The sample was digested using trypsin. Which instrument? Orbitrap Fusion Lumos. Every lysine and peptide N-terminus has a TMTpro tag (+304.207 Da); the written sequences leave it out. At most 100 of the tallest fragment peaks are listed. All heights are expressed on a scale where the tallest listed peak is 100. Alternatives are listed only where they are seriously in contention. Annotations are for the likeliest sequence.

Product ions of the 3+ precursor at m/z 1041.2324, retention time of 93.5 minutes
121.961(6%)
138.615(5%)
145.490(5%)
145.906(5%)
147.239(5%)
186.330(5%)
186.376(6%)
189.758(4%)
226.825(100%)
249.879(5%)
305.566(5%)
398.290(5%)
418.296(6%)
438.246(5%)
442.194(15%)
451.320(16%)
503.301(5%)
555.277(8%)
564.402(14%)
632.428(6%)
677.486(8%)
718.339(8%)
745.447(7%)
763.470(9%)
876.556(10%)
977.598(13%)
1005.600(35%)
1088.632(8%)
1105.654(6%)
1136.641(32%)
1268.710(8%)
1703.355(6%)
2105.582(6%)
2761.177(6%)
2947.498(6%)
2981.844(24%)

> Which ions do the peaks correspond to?
y1 +K at 451.320, y2 +L at 564.402, y3 +L at 677.486, y6 +GQD at 977.598, y7 +Q at 1105.654, y8 +Y at 1268.710, b1 +L at 418.296, b3 +LT at 632.428, b4 +M at 763.470, b5 +I at 876.556, b6 +E at 1005.600, b7 +M at 1136.641, y7-NH3 at 1088.632, internal PTGGE at 442.194, internal PTGGEL at 555.277

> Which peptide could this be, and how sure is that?
LLTMIEMPTGGELYYQGQDLLK
Match probability: 0.99

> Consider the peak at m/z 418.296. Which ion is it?
The peak at m/z 418.296 is b1: the first residue (L), charge 1+.

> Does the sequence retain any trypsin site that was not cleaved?
No site was missed.